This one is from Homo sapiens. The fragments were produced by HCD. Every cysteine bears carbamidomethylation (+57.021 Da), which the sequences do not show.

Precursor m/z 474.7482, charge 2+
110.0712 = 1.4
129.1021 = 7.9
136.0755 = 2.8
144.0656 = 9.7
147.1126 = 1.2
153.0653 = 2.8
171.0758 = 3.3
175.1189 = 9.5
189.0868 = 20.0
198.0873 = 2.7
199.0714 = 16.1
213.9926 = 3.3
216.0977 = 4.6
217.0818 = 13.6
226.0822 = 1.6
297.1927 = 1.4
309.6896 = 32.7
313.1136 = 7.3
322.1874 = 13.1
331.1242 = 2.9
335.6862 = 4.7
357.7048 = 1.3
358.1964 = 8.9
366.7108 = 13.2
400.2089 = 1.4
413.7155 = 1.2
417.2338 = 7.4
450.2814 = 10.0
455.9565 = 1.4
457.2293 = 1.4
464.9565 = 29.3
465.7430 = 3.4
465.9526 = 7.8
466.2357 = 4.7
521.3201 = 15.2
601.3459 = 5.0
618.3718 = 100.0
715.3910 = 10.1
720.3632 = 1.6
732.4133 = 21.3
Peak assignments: 175.12 is y1 +R, 322.19 is y2 +F, 450.28 is y3 +K, 521.32 is y4 +A, 618.37 is y5 +P, 309.69 is y5^2, 732.41 is y6 +N, 366.71 is y6^2, 417.23 is y7^2 +T, 217.08 is b2 +DT, 331.12 is b3 +N, 601.35 is y5-NH3, 715.39 is y6-NH3, 358.20 is y6-NH3^2, 199.07 is b2-H2O, 313.11 is b3-H2O, 189.09 is a2, 465.74 is precursor-H2O^2, 466.24 is precursor-NH3^2, 198.09 is internal-TN-H2O, 216.10 is internal-TN, 297.19 is internal-PAK
First choice: DTNPAKFR, 99%
Mods: none
Calculated mass: 947.4825 Da
Precursor mass error: -0.7 ppm
Share of listed intensity explained: 79%
Bonds covered: 7 of 7
Taxon: Homo sapiens